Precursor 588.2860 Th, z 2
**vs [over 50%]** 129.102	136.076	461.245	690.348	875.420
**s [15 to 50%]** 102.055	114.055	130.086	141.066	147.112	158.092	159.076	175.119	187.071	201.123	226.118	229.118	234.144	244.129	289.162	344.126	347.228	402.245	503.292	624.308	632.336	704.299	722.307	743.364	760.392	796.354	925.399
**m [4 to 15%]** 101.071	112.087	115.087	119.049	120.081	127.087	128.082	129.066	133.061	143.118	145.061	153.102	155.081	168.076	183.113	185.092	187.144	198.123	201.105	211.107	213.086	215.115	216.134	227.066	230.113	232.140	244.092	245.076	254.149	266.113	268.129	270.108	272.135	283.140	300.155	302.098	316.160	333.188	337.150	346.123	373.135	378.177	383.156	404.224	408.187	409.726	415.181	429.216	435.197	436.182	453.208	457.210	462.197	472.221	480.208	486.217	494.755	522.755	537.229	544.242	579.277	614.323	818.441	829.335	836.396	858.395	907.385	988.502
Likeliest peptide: ADLDQETLNR at M+1 [0.90]
Chemical formula: C47H79N15O20
Backbone bonds with an ion: 8 of 9
Fragment matches: immonium Q = 101.071; immonium E = 102.055; immonium R-NH3 = 112.087; y1-NH3 = 158.092; a2 = 159.076; y1 = 175.119; b2 = 187.071; y2-NH3 = 272.135; y2 = 289.162; b3 = 300.155; internal-DQE = 373.135; y3 = 402.245; b4 = 415.181; y8++ = 494.755; y4 = 503.292; prec-NH3++ = 579.277; y5-H2O = 614.323; y5 = 632.336; y6-NH3 = 743.364; y6 = 760.392; y7-NH3 = 858.395; y7 = 875.420; y8 = 988.502
Apparently also in the isolation window: [Acetyl]-AEDKPMDISK, charge 2, m/z 588.28; its peaks: y1 = 147.112; y2 = 234.144; y3 = 347.228; b4 = 486.217; y6 = 690.348; y7 = 818.441; b7 = 829.335

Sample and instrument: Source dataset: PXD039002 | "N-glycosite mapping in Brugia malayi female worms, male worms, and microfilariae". Sample species: Brugia malayi. Experimental condition: material: whole worms; time: adult male; treatment: PNGase F deglycosylation in 18O water; extract: total tryptic peptides (no enrichment). Digestion: trypsin. Instrument used: Q Exactive.